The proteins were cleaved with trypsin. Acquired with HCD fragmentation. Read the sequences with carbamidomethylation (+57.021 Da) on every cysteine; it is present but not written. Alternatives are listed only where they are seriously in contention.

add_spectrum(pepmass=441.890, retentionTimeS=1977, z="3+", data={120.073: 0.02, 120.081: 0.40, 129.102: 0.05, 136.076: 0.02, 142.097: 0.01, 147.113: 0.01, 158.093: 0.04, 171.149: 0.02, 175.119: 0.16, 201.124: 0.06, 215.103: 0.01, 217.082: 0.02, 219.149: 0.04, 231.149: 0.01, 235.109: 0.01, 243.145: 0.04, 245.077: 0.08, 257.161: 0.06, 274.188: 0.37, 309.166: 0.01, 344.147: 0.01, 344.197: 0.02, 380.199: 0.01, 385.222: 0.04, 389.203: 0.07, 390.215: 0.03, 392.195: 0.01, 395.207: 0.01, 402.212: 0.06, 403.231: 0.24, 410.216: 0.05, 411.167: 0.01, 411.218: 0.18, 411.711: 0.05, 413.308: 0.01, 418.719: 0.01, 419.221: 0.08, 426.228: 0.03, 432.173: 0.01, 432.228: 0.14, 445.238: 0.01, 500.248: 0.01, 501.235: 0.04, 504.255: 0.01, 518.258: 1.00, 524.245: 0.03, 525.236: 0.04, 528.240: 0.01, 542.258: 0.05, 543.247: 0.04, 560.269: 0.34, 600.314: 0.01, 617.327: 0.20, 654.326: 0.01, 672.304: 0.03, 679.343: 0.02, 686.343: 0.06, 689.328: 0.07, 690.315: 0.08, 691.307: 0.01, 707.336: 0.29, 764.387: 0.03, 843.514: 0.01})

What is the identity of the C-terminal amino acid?
R = arginine.

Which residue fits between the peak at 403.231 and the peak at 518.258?
The two peaks differ by 115.027; this matches aspartate (D), residue mass 115.027.

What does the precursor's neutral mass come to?
Neutral mass = 3 × (m/z − 1.00728) = 1322.648 Da.

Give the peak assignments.
y1 +R: 175.119
y2 +V: 274.188
y3 +E: 403.231
y4 +D: 518.258
y5 +V: 617.327
y5^2+: 309.166
b2 +KN: 243.145
b3 +T: 344.197
b4 +T: 445.238
b5 +D: 560.269
b6 +F: 707.336
y1-NH3: 158.093
y2-NH3: 257.161
y3-H2O: 385.222
y4-H2O: 500.248
y4-NH3: 501.235
b5-H2O: 542.258
b5-NH3: 543.247
b6-H2O: 689.328
b6-NH3: 690.315
a6: 679.343
internal-VD: 215.103
internal-TD: 217.082
internal-DE: 245.077
internal-VDE: 344.147
internal-NTTD: 432.173
imm(F): 120.081

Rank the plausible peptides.
KNTTDFVDEVR
Confidence: almost certain

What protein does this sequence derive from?
Ribonuclease P protein subunit p38 (RPP38, P78345), residues 184 to 194.

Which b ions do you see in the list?
b2, b3, b4, b5 and b6.

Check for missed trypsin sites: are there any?
1, namely after K1.

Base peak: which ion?
The peak at m/z 518.258 is assigned to y4, which represents the last 4 residues (DEVR), charge 1+.